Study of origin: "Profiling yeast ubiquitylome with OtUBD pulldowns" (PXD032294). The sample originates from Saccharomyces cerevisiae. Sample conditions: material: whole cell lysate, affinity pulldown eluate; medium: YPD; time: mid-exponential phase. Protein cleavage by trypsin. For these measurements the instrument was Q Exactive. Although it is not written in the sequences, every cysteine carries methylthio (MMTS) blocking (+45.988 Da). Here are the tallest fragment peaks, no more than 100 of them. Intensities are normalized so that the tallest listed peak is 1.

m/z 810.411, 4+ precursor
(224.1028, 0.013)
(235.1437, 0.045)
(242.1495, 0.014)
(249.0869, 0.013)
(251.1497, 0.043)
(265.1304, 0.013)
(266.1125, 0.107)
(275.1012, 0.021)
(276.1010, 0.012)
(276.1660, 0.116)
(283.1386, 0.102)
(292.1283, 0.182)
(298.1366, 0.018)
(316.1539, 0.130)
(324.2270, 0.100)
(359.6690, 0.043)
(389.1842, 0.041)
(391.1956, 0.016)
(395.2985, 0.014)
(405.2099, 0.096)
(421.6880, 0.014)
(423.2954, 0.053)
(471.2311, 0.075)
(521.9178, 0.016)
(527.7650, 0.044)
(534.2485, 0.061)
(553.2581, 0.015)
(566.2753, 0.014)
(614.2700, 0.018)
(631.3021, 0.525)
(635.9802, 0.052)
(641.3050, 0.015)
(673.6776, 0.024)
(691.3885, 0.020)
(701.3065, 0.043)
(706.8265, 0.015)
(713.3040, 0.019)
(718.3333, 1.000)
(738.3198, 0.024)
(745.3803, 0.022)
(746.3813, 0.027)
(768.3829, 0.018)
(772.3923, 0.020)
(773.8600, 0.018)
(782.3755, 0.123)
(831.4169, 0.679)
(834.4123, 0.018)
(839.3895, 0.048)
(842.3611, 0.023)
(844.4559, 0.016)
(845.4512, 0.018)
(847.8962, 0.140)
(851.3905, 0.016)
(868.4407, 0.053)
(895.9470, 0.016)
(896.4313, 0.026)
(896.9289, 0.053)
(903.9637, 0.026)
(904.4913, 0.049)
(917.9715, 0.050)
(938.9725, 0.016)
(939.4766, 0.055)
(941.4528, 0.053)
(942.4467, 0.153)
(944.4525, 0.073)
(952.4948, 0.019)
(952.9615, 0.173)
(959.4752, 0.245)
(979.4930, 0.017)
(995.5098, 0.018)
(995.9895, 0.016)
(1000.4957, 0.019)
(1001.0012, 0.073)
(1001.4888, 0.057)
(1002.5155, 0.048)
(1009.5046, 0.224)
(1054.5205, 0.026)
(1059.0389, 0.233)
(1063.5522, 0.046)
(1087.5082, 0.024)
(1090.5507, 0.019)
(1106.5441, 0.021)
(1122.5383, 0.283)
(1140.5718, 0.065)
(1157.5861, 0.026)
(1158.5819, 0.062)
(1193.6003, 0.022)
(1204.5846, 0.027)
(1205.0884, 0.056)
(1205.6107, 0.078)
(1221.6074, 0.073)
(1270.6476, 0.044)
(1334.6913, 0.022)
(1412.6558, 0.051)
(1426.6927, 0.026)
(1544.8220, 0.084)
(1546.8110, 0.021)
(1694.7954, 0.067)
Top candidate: NPAPMHGHVILGSDHMPILVYQISPEETR
Confidence in the match: 99%
Modifications: none
Theoretical neutral mass: 3237.6063 Da
Matched intensity: 77%
Order taken from the database: N1-A3, P4-H8, V9-I10, L11-D14, P17-I18, T28-R29
Interpreted peaks: {"718.3333": "y6", "831.4169": "y7", "631.3021": "y5", "1122.5383": "y9", "959.4752": "y8", "1059.0389": "b20^2", "1009.5046": "b19^2", "292.1283": "YQ internal", "952.9615": "b18^2", "942.4467": "y8-NH3", "847.8962": "b16^2", "316.1539": "y5^2", "782.3755": "b15^2", "276.1660": "y2", "266.1125": "b3-NH3", "283.1386": "b3", "324.2270": "PIL internal", "405.2099": "y3", "1544.8220": "y13", "1221.6074": "y10", "1001.0012": "b19-NH3^2", "944.4525": "b18-NH3^2", "1694.7954": "b16", "1140.5718": "b21^2", "534.2485": "y4", "423.2954": "PILV internal", "839.3895": "b16-NH3^2", "527.7650": "b10^2", "701.3065": "y6-NH3", "359.6690": "y6^2", "1426.6927": "b14", "1054.5205": "b10", "842.3611": "b8", "1334.6913": "y11", "1000.4957": "b19-H2O^2", "773.8600": "b15-NH3^2", "614.2700": "y5-NH3", "391.1956": "VYQ internal", "521.9178": "b15^3", "553.2581": "y9-NH3^2", "242.1495": "QI internal", "421.6880": "b8^2", "265.1304": "b3-H2O"}